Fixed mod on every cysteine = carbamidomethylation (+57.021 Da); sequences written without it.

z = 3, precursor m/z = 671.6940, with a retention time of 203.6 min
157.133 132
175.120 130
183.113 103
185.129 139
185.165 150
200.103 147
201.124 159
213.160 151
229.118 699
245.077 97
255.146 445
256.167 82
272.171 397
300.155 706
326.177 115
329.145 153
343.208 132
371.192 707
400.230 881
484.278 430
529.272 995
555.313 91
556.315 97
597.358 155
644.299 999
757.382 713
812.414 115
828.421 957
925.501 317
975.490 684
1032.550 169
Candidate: IDALALAQELFALDEGAPR, probability 0.99
Formula: C90H145N23O29
Calculated mass: 2012.0579 Da
Precursor error: +1.1 ppm
Matched intensity: 91%
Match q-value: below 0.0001
From protein: Glutamyl-tRNA reductase (hemA, P42807)
Position in protein: 403-421
Taxon: Pseudomonas aeruginosa
Observed mass: 2012.060 Da
Ions assigned:
- 175.120: y1
- 272.171: y2
- 343.208: y3
- 400.230: y4
- 529.272: y5
- 644.299: y6
- 757.382: y7
- 828.421: y8
- 975.490: y9
- 229.118: b2
- 300.155: b3
- 484.278: b5
- 597.358: b6
- 925.501: b9
- 255.146: y2-NH3
- 201.124: a2
- 157.133: AL-CO internal
- 185.129: AL internal
- 200.103: AQ internal
- 245.077: DE internal
- 256.167: ALA internal
- 329.145: AQE internal
- 371.192: QEL internal

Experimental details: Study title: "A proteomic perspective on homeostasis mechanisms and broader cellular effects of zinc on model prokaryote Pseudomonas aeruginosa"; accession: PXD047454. Sample organism: Pseudomonas aeruginosa PAO1. Conditions of this sample: material: cells; medium: M9 minimal medium; time: 16 h (mid-log phase). Digestion enzyme: trypsin. The data come from Q Exactive.